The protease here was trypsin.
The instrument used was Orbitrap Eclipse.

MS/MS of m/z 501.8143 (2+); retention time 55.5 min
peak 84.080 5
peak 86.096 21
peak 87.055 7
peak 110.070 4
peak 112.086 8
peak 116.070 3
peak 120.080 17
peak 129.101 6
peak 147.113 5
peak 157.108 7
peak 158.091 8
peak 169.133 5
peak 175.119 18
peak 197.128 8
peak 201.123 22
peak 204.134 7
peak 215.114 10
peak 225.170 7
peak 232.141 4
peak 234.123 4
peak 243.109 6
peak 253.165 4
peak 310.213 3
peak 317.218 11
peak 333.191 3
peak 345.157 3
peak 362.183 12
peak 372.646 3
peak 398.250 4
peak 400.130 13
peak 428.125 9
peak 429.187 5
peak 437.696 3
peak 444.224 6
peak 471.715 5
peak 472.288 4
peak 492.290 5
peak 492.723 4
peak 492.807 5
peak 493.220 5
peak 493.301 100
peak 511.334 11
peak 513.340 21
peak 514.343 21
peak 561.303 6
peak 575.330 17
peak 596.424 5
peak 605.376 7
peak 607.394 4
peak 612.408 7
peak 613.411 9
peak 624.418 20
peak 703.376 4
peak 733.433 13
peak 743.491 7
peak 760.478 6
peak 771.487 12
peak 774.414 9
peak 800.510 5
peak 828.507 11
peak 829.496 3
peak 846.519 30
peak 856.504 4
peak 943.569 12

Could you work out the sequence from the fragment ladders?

The neutral mass calculated from the precursor m/z 501.8143 and charge 2+ is 1001.614 Da.

Beginning at water plus a proton (19.018), read the y ions from the C-terminus:
y1 175.119: +156.101 = R
y2 232.141: +57.022 = G
y4 492.290: +260.149 = a mass that would fit F + L/I
y5 605.376: +113.086 = L/I
y6 733.433: +128.057 = Q
y7 846.519: +113.086 = L/I
Whole peptide (MH+) minus the last y ion: 156.10 = R

Reading the b ions from the N-terminus, with a proton (1.007) as the start:
b 398.250: +397.243 = unidentified residues
b 511.334: +113.084 = L/I
b 624.418: +113.084 = L/I
b 771.487: +147.069 = F
b 828.507: +57.020 = G
From the end of the b ladder to the whole peptide (MH+, less water): 156.10 = R

Match = RLQLLFGR, mass (calc.) = 1001.613 Da. The masses do not tell L from I, so that choice is not read from the ladders.

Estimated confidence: very strong
Marked peaks: 175.119 [y1 +R]; 232.141 [y2 +G]; 492.290 [y4 +LF]; 605.376 [y5 +L]; 733.433 [y6 +Q]; 846.519 [y7 +L]; 398.250 [b3 +RLQ]; 511.334 [b4 +L]; 624.418 [b5 +L]; 771.487 [b6 +F]; 828.507 [b7 +G]; 157.108 [y1-H2O]; 158.091 [y1-NH3]; 215.114 [y2-NH3]; 362.183 [y3-NH3]; 829.496 [y7-NH3]; 253.165 [b2-NH3]; 607.394 [b5-NH3]; 596.424 [a5]; 743.491 [a6]; 800.510 [a7]; 492.807 [precursor-H2O++]; 493.301 [precursor-NH3++]; 86.096 [Imm-L/I]; 112.086 [Imm-R-NH3]; 120.080 [Imm-F]